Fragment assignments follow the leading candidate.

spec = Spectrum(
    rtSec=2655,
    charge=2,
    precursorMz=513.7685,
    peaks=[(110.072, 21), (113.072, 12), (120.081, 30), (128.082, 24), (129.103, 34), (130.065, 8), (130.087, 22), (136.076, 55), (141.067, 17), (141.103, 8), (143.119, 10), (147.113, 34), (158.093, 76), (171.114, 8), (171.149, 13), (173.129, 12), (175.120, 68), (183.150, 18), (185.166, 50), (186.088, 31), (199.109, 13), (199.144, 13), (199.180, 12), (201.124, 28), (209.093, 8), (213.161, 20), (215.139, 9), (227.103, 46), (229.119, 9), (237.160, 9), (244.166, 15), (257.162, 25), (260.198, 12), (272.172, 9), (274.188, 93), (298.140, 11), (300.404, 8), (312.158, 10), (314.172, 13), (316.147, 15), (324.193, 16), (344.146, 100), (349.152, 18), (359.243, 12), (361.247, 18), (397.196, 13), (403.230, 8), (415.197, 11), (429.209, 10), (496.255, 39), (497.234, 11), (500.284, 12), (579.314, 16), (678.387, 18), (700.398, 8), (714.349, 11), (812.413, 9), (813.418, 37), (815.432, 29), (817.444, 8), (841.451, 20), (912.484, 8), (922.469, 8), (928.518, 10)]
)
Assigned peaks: 147.113 (y1) | 260.198 (y2) | 361.247 (y3) | 579.314 (y4) | 678.387 (y5) | 841.451 (y6) | 912.484 (y7) | 186.088 (b2) | 349.152 (b3) | 129.103 (y1-H2O) | 130.087 (y1-NH3) | 158.093 (a2) | 136.076 (imm. Y)
Peptide call: NAYVW(diox)TLK (prob. 0.90)
Calculated monoisotopic mass: 1025.5182 Da
Precursor mass error: +4.1 ppm
Backbone bonds with an ion: 7 of 7
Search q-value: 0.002
Residues the ladder does not order: none

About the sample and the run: The sample was taken from Homo sapiens. Peptides were produced with trypsin as the protease. Tandem mass spectra were obtained on Q Exactive by means of HCD fragmentation.